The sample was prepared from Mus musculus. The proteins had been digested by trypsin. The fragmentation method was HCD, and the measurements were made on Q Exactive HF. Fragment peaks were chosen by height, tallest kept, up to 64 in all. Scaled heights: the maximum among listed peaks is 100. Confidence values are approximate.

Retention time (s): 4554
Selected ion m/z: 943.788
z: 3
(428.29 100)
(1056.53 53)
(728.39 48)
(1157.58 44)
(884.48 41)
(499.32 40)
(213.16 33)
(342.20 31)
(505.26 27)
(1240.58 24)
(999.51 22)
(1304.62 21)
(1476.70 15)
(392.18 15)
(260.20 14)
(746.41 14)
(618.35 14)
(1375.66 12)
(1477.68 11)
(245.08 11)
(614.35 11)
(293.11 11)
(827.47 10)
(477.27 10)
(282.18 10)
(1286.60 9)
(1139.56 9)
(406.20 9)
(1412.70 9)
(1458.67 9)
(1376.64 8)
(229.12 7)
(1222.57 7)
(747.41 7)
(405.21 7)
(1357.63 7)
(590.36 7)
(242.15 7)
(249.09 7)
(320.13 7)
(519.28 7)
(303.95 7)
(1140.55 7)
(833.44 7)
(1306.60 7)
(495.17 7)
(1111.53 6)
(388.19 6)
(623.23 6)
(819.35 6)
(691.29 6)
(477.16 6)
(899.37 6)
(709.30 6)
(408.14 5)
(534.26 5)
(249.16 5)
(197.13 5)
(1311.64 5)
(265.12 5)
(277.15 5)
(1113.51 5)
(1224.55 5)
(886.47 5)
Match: IVEYLQSYDEITAM[Oxidation]TGDGVNDAPALK (confidence 99%)
PTMs: oxidation on M14
Explained intensity: 85%
Bonds covered: 20 of 25
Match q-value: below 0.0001
Protein: Sarcoplasmic/endoplasmic reticulum calcium ATPase 1 (Atp2a1, Q8R429)
Protein's organism: Mus musculus
Residues whose order the peaks leave open: I1-V2, Y8-D9, E10-I11, P23-A24, L25-K26
Peak assignments: 213.16: b2, 229.12: internal-VE, 242.15: internal-LQ, 245.08: internal-DE, 249.09: internal-M[Oxidation]T, 249.16: internal-YL-CO, 260.20: y2, 265.12: internal-EY-CO, 277.15: internal-YL, 282.18: internal-PAL, 293.11: internal-EY, 320.13: internal-TAM[Oxidation], 342.20: b3, 388.19: internal-EYL-H2O, 392.18: internal-VEY, 405.21: internal-YLQ, 406.20: internal-EYL, 408.14: internal-YDE, 428.29: y4, 477.27: a4, 495.17: internal-SYDE, 499.32: y5, 505.26: b4, 534.26: internal-EYLQ, 590.36: a5, 614.35: y6, 618.35: b5, 728.39: y7, 746.41: b6, 827.47: y8, 833.44: b7, 884.48: y9, 999.51: y10, 1056.53: y11, 1111.53: b9, 1139.56: y12-H2O, 1140.55: y12-NH3, 1157.58: y12, 1286.60: y13-H2O, 1304.62: y13, 1357.63: y14-H2O, 1375.66: y14, 1412.70: y15-CH4SO, 1458.67: y15-H2O, 1476.70: y15